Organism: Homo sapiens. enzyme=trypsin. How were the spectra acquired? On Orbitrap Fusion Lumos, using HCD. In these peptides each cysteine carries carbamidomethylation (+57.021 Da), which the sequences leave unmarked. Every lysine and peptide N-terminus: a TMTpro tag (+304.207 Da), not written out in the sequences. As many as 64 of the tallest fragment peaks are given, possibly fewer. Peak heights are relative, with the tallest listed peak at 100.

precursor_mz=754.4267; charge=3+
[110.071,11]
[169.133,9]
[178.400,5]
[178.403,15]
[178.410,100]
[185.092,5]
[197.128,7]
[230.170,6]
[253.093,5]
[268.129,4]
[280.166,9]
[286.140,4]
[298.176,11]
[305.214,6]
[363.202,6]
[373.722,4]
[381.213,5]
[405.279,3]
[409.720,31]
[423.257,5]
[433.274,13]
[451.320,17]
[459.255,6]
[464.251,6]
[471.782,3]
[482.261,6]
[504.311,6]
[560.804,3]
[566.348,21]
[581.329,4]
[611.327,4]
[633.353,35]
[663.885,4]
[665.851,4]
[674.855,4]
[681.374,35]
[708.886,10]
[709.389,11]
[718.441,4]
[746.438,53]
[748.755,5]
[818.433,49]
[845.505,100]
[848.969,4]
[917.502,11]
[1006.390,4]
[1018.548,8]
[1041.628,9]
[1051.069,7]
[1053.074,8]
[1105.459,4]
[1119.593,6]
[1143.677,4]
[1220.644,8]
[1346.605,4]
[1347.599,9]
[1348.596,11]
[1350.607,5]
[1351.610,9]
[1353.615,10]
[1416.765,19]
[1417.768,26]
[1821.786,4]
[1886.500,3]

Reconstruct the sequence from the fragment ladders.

With m/z 754.4267 and charge 3+, the precursor has a neutral mass of 2260.258 Da.

Beginning at water plus a proton (19.018), read the y ions from the C-terminus:
y1 451.320: +432.302 = K(+304.21)
y2 566.348: +115.028 = D
y3 681.374: +115.026 = D
y4 818.433: +137.059 = H
y5 917.502: +99.069 = V
y6 1018.548: +101.046 = T
y7 1119.593: +101.045 = T
y8 1220.644: +101.051 = T
y10 1416.765: +196.121 = maybe P + V; order not shown
Spacing between the final y ion and MH+: 844.50 = a gap that this step does not resolve

Stepping through the b ions from the N-terminus, beginning from a proton (1.007):
b1 433.274: +432.267 = Q with the terminal +304.21
b2 504.311: +71.037 = A
b3 633.353: +129.042 = E
b4 746.438: +113.085 = L/I
b5 845.505: +99.067 = V
b7 1041.628: +196.123 = maybe P + V; order not shown

These steps get as far as QAELV(196.123 Da)TTTVHDDK, leaving the gaps open. Read L as L or I.

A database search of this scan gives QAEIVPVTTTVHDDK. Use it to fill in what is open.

PV accounts for the 196.123 gap (calc. 196.121).
Total: 2260.256 Da calculated, 2260.258 Da from the precursor.

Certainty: 99%
Ions assigned: 110.071 -> immonium H; 169.133 -> internal VP-CO; 197.128 -> internal VP; 253.093 -> internal HD; 280.166 -> internal PVT-H2O; 298.176 -> internal PVT; 305.214 -> tag ion; 405.279 -> a1; 409.720 -> y4++; 433.274 -> b1; 451.320 -> y1; 459.255 -> y5++; 504.311 -> b2; 566.348 -> y2; 633.353 -> b3; 681.374 -> y3; 708.886 -> y10++; 709.389 -> y10++ isotope; 718.441 -> a4; 746.438 -> b4; 748.755 -> p-NH3+++; 818.433 -> y4; 845.505 -> b5; 917.502 -> y5; 1018.548 -> y6; 1041.628 -> b7; 1119.593 -> y7; 1220.644 -> y8; 1416.765 -> y10; 1417.768 -> y10 isotope